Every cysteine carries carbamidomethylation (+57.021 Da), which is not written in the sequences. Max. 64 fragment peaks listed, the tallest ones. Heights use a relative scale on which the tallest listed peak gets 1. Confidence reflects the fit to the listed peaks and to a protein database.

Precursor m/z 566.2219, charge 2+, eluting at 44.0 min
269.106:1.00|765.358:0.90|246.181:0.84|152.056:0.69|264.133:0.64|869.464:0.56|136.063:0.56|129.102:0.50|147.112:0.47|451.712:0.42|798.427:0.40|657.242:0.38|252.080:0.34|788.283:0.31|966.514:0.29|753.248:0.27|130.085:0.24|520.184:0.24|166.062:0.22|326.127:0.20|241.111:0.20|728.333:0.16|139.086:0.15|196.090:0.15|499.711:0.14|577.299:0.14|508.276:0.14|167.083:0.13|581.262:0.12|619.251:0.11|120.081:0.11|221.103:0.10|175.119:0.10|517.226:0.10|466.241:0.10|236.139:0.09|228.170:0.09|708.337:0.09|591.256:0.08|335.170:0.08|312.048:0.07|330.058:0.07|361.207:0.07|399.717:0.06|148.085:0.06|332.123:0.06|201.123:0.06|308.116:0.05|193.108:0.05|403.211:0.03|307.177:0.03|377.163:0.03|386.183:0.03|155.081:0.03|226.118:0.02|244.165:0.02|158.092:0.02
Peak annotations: {"269.106": "b2", "765.358": "y7-H3PO4", "246.181": "y2", "129.102": "y1-H2O", "147.112": "y1", "451.712": "y8-H3PO4^2", "788.283": "b7-H3PO4", "130.085": "y1-NH3", "326.127": "b3", "241.111": "a2", "577.299": "y5-H3PO4", "508.276": "y4", "120.081": "immonium F", "228.170": "y2-H2O", "708.337": "y6-H3PO4", "361.207": "y3", "308.116": "b3-H2O"}
Match: MHGMS(ph)FDVK
P(correct): 99%
Modifications: phosphorylation on S5
Molecular formula: C45H71N12O16PS2
Monoisotopic mass: 1130.4290 Da
Precursor error: +0.2 ppm
Share of listed intensity explained: 46%
Bond coverage: 6 of 8
Source protein: DNA excision repair protein ERCC-5 (ERCC5, P28715)
Species: Homo sapiens
Precursor neutral mass: 1130.429 Da
Stretches of unproven order: M1-H2, M4-S5

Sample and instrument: The sample originates from Homo sapiens. Sample details: material: cancer cell line. Protease: trypsin. The instrument was Q Exactive Plus.